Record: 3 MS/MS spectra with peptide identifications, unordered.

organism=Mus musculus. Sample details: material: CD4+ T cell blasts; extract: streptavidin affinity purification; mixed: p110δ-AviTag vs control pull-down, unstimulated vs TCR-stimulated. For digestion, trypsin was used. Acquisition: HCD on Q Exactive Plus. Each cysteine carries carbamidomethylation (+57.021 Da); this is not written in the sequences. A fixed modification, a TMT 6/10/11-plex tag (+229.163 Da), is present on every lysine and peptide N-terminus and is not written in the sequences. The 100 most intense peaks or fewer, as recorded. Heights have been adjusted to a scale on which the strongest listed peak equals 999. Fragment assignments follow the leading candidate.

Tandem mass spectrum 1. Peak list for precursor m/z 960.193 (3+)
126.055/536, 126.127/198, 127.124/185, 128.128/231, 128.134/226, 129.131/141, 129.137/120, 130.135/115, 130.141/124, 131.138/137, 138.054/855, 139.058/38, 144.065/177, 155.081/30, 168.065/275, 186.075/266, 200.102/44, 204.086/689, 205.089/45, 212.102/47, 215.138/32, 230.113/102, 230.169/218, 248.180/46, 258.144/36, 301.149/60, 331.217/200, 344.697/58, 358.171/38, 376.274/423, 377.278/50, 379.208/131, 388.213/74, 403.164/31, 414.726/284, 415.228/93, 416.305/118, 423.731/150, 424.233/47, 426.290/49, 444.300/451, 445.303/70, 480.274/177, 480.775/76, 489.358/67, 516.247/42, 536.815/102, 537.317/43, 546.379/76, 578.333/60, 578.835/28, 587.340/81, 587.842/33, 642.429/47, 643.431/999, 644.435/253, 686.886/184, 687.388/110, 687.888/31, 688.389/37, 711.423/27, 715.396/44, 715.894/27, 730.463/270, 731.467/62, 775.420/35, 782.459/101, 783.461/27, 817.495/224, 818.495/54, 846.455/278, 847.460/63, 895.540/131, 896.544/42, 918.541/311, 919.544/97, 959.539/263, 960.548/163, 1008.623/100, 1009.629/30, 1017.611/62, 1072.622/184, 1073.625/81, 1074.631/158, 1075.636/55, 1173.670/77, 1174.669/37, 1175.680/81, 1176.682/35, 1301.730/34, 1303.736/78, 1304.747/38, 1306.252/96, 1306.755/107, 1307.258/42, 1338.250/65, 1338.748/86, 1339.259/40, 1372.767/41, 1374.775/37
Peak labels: y1 +K 376.27; y2 +I 489.36; y3 +G 546.38; y4 +P 643.43; y5 +S 730.46; y6 +S 817.50; y7 +T 918.54; y8 +V 1017.61; y9 +G 1074.63; y10 +T 1175.68; y12 +GA 1303.74; y13 +A 1374.78; b1 +T 331.22; b2 +I 444.30; b5 +PM(ox)S 775.42; b6 +A 846.46; b8 +II 1072.62; b9 +T 1173.67; b10 +Q 1301.73; b11 +A 1372.77; b2-H2O 426.29; b5-CH4SO 711.42; b6-CH4SO 782.46; b7-CH4SO 895.54; b8-CH4SO 1008.62; a2 416.31; HexNAc fragment oxonium 138.05; HexNAc fragment oxonium 144.07; HexNAc-2H2O oxonium 168.07; HexNAc-H2O oxonium 186.08; HexNAc oxonium 204.09; Y0²⁺ 1338.25; int PG 155.08; int QA 200.10; int TQ-H2O 212.10; int IT 215.14; int TQ 230.11; int TGV 258.14; int TQA 301.15; int TQAG 358.17; int PM(ox)SA 403.16; int PM(ox)SAI 516.25; intact tag 230.17; reporter ion 126.13; reporter ion 127.12; reporter ion 128.13; reporter ion 128.13; reporter ion 129.13; reporter ion 129.14; reporter ion 130.14; reporter ion 130.14; reporter ion 131.14; HexNAc fragment oxonium iso1 139.06; HexNAc oxonium iso1 205.09; y1 iso1 377.28; b2 iso1 445.30; y4 iso1 644.44; y5 iso1 731.47; b6-CH4SO iso1 783.46; y6 iso1 818.50; b6 iso1 847.46; b7-CH4SO iso1 896.54; y7 iso1 919.54; b8-CH4SO iso1 1009.63; b8 iso1 1073.63; y9 iso1 1075.64; b9 iso1 1174.67; y10 iso1 1176.68; y12 iso1 1304.75; Y0²⁺ iso1 1338.75; Y0²⁺ iso2 1339.26
Proposed peptides:
1. TIPM(ox)SAIITQAGATGVTSSPGIK plus O-linked sugar of composition HexNAc1 (+203.079 Da), site not determined (90%)
Neutral mass: 2877.557 Da

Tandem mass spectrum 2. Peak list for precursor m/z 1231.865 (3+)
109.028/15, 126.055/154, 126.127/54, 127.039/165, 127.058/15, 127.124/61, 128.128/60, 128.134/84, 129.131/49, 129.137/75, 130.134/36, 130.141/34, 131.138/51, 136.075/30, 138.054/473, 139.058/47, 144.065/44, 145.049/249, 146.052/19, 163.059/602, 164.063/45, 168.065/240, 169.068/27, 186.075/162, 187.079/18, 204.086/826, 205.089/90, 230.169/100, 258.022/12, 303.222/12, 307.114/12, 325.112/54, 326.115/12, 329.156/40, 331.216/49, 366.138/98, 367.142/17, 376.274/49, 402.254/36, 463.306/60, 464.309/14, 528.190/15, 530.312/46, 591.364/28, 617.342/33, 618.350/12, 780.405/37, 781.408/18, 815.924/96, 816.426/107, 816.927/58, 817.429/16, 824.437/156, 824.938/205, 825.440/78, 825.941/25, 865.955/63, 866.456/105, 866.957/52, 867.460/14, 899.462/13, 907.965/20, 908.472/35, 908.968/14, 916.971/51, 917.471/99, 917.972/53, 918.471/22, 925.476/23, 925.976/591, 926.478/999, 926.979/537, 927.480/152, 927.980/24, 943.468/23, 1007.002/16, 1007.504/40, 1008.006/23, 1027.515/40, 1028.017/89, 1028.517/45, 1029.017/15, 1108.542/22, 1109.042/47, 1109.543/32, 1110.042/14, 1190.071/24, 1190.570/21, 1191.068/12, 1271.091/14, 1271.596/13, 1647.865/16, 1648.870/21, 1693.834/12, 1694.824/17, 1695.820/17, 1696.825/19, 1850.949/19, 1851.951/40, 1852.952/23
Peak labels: y1 +K 376.27; y2 +S 463.31; y3 +Q 591.36; b1 +T 331.22; b2 +A 402.25; b3 +Q 530.31; b4 +S 617.34; b5 +Y 780.41; b6 +Y 943.47; a1 303.22; HexNAc fragment oxonium 138.05; HexNAc fragment oxonium 144.07; HexNAc-2H2O oxonium 168.07; HexNAc-H2O oxonium 186.08; HexNAc oxonium 204.09; HexHexNAc oxonium 366.14; Hex2HexNAc oxonium 528.19; Y0²⁺ 824.44; Y1²⁺ 925.98; Y2²⁺ 1027.52; Y3²⁺ 1108.54; Y0 1647.87; Y1 1850.95; Imm-Y 136.08; intact tag 230.17; reporter ion 126.13; reporter ion 127.12; reporter ion 128.13; reporter ion 128.13; reporter ion 129.13; reporter ion 129.14; reporter ion 130.13; reporter ion 130.14; reporter ion 131.14; HexNAc fragment oxonium iso1 139.06; HexNAc-2H2O oxonium iso1 169.07; HexNAc-H2O oxonium iso1 187.08; HexNAc oxonium iso1 205.09; HexHexNAc oxonium iso1 367.14; y2 iso1 464.31; b4 iso1 618.35; b5 iso1 781.41; Y0²⁺ iso1 824.94; Y0²⁺ iso2 825.44; Y0²⁺ iso3 825.94; Y1²⁺ iso1 926.48; Y1²⁺ iso2 926.98; Y1²⁺ iso3 927.48; Y2²⁺ iso1 1028.02; Y2²⁺ iso2 1028.52; Y2²⁺ iso3 1029.02; Y3²⁺ iso1 1109.04; Y3²⁺ iso2 1109.54; Y3²⁺ iso3 1110.04; Y0 iso1 1648.87; Y1 iso1 1851.95; Y1 iso2 1852.95
Proposed peptides:
1. TAQSYYNQSK plus an N-glycan near 2044 Da; its composition is open, taking the precursor as the M+2 isotope peak (90%)
Neutral mass: 3692.573 Da

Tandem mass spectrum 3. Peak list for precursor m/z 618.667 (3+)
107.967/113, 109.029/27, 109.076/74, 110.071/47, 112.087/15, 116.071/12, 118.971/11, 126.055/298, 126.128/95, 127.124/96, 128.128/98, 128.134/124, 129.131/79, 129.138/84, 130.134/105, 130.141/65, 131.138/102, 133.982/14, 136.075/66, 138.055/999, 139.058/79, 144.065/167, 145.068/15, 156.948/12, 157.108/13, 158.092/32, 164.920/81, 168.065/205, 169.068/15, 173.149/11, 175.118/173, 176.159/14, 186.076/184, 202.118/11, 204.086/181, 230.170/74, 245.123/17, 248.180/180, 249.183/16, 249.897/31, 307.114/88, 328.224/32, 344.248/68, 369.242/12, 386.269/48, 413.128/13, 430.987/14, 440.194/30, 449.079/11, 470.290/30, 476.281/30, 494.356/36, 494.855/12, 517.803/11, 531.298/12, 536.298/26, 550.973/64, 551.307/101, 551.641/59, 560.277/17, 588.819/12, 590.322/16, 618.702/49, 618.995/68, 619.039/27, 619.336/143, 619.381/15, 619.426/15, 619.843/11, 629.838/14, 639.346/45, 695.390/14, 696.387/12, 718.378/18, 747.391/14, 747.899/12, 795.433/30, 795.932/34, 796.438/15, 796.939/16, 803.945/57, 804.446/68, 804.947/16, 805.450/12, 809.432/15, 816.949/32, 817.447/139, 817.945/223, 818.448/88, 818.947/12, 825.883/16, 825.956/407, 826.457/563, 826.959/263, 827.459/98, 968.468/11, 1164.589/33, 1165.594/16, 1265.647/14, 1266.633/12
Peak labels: y1 +R 175.12; y4 +TIS 476.28; y5 +N 590.32; y6 +Q 718.38; y8 +SY 968.47; y10 +PV 1164.59; y11 +T 1265.65; b1 +R 386.27; b7²⁺ 531.30; b10²⁺ +NTI 695.39; y1-H2O 157.11; y1-NH3 158.09; y2-NH3 245.12; b2-NH3 470.29; b9-H2O²⁺ 629.84; HexNAc fragment oxonium 138.06; HexNAc fragment oxonium 144.07; HexNAc-2H2O oxonium 168.07; HexNAc-H2O oxonium 186.08; HexNAc oxonium 204.09; Y0³⁺ 550.97; Y0²⁺ 825.96; Imm-R-NH3 112.09; Imm-Y 136.08; intact tag 230.17; reporter ion 126.13; reporter ion 127.12; reporter ion 128.13; reporter ion 128.13; reporter ion 129.13; reporter ion 129.14; reporter ion 130.13; reporter ion 130.14; reporter ion 131.14; HexNAc fragment oxonium iso1 139.06; HexNAc fragment oxonium iso1 145.07; HexNAc-2H2O oxonium iso1 169.07; Y0³⁺ iso1 551.31; Y0³⁺ iso2 551.64; Y0²⁺ iso1 826.46; Y0²⁺ iso2 826.96; Y0²⁺ iso3 827.46; y10 iso1 1165.59
Proposed peptides:
1. RTPVSYQNTISR with O-linked sugar of composition HexNAc1 (+203.079 Da) (unlocalised) (90%)
Neutral mass: 1852.979 Da